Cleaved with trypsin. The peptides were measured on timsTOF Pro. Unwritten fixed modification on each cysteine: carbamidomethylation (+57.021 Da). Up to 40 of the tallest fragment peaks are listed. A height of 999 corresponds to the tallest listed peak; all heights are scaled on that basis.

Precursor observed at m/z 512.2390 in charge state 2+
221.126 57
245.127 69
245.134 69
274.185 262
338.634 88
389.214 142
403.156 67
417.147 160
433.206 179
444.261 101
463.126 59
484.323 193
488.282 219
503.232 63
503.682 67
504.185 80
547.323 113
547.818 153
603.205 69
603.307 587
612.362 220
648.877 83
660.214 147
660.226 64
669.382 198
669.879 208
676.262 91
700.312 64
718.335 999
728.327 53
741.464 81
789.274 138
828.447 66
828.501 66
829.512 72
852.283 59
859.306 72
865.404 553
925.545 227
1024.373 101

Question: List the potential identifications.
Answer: GTFDDVDVR (99%)

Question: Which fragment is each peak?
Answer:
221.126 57 ?
245.127 69 ?
245.134 69 ?
274.185 262 y2
338.634 88 ?
389.214 142 y3
403.156 67 b4-H2O
417.147 160 ?
433.206 179 y7²⁺
444.261 101 ?
463.126 59 ?
484.323 193 ?
488.282 219 y4
503.232 63 prec-H2O²⁺
503.682 67 ?
504.185 80 ?
547.323 113 ?
547.818 153 ?
603.205 69 ?
603.307 587 y5
612.362 220 ?
648.877 83 ?
660.214 147 ?
660.226 64 ?
669.382 198 ?
669.879 208 ?
676.262 91 ?
700.312 64 ?
718.335 999 y6
728.327 53 ?
741.464 81 ?
789.274 138 ?
828.447 66 ?
828.501 66 ?
829.512 72 ?
852.283 59 ?
859.306 72 ?
865.404 553 y7
925.545 227 ?
1024.373 101 ?

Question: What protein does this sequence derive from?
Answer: TonB-dependent receptor (CCNA_00451, A0A0H3C3S0), residues 397 to 405.

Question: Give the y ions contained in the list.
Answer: y2, y3, y4, y5, y6 and y7.

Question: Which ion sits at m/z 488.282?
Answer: The ion at m/z 488.282 is y4, corresponding to the last 4 residues (VDVR), charge 1+.